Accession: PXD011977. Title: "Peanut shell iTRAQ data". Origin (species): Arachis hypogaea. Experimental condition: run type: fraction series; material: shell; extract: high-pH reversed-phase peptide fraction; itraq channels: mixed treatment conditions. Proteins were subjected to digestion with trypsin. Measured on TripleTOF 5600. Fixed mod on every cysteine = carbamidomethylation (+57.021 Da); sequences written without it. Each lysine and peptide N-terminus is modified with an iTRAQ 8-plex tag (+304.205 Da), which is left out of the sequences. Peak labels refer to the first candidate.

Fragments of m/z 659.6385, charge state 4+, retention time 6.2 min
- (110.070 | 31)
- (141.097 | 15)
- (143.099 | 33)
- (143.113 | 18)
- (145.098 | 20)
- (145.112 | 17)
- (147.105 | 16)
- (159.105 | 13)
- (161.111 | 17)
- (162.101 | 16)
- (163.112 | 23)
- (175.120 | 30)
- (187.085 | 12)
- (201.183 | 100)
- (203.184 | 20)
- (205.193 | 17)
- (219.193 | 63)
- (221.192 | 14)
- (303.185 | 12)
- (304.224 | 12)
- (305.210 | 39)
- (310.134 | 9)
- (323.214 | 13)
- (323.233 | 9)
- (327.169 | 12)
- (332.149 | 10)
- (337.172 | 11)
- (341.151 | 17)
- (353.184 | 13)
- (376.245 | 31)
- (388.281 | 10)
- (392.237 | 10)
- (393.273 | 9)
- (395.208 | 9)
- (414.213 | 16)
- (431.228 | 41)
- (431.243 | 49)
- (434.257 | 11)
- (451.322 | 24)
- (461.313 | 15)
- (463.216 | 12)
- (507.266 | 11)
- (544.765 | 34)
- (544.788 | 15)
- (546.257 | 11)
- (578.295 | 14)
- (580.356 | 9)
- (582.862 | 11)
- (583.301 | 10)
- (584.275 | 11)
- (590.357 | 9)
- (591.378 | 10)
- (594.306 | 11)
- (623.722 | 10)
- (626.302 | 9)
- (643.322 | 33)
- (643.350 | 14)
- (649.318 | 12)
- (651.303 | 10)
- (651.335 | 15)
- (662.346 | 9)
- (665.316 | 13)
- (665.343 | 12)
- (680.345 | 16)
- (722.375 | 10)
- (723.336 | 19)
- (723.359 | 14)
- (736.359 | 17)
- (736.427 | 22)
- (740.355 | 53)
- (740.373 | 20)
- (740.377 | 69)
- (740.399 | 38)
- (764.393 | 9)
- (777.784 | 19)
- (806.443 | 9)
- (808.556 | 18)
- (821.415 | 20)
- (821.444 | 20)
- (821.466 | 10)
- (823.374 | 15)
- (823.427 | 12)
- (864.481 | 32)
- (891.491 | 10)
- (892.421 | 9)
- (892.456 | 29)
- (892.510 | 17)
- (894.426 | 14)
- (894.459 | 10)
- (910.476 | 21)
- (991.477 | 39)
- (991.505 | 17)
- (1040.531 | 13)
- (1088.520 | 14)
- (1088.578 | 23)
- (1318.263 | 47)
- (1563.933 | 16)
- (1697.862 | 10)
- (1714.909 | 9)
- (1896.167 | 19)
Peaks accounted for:
* 175.120 = y1+
* 431.243 = y3+
* 546.257 = y4+
* 643.322 = y5+
* 740.373 = y6+
* 910.476 = y8+
* 1714.909 = y12+
* 376.245 = b1+
* 808.556 = b2+
* 461.313 = b3++
* 582.862 = b5++
* 1896.167 = b9+
* 414.213 = y3-NH3+
* 626.302 = y5-NH3+
* 723.336 = y6-NH3+
* 892.456 = y8-H2O+
* 1697.862 = y12-NH3+
Interpretation: AKIQDKEGIPPDQQR
Confidence: high
Theoretical neutral mass: 2634.5221 Da; Measured neutral mass: 2634.525 Da; Order not fixed by the main ion series: Q4-D5, K6-E7, G8-I9